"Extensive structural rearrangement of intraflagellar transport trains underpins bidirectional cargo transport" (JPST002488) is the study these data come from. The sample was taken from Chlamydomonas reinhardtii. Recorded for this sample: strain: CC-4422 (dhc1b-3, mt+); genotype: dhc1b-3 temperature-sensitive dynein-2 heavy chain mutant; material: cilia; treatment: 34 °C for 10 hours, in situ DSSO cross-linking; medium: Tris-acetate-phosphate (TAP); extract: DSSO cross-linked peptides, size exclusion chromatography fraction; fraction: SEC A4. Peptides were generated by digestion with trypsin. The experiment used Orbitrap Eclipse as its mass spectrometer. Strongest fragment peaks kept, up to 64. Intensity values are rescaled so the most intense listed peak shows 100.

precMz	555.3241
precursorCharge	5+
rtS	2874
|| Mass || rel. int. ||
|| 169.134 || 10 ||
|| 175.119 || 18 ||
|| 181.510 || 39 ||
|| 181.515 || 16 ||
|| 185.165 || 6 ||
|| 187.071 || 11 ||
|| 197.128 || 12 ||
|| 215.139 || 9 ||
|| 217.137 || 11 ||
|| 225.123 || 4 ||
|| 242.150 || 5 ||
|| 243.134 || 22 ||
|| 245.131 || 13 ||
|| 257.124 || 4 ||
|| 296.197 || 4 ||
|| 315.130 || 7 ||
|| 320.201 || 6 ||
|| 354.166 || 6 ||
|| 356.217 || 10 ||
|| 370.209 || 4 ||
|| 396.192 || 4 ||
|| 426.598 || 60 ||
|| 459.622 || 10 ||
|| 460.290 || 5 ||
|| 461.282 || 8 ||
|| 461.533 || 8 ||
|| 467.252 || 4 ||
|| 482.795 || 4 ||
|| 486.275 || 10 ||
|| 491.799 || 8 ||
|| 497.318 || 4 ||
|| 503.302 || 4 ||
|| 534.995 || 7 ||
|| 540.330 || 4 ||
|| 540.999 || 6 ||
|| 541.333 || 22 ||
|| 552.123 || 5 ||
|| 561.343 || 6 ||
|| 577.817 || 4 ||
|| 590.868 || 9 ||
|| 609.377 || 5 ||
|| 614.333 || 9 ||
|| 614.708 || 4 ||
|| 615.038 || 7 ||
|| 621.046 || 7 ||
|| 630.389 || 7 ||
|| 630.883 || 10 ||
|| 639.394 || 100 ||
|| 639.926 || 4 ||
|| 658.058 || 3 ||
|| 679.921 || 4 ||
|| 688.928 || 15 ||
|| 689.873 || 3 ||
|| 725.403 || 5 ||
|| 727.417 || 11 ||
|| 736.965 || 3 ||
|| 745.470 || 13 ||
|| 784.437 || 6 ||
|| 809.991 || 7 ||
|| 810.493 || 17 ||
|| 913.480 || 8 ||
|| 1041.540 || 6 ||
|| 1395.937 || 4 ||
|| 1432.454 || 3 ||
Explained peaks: y1 +R 175.12 | y8^2+ 491.80 | y9^2+ +V 541.33 | y10^2+ +V 590.87 | y11^2+ +P 639.39 | y11^3+ 426.60 | y12^2+ +V 688.93 | y12^3+ 459.62 | y13^2+ +L 745.47 | y13^3+ 497.32 | y14^2+ +E 809.99 | y14^3+ 540.33 | b2 +ML 245.13 | b4 +LQ 486.28 | b5 +Q 614.33 | b6 +L 727.42 | b7 +G 784.44 | b8 +E 913.48 | b9 +Q 1041.54 | y8-H2O^2+ 482.80 | y11-H2O^2+ 630.39 | y11-NH3^2+ 630.88 | y12-H2O^2+ 679.92 | a2 217.14 | internal-VP-CO 169.13 | internal-GE 187.07 | internal-VP 197.13 | internal-LE-CO 215.14 | internal-LE-H2O 225.12 | internal-LQ 242.15 | internal-LE 243.13 | internal-QQ 257.12 | internal-VPV 296.20 | internal-GEQ 315.13 | internal-LEL 356.22 | internal-LQQ 370.21
Suggested sequence: MLLQQLGEQLELVPVVTSRPPLRR (very high, 99%)
PTMs: none
Chemical formula: C123H214N36O34S
Precursor mass error: -0.1 ppm
Organism: Chlamydomonas reinhardtii
Residues whose order the peaks leave open: M1-L2, L3-Q4, T17-R23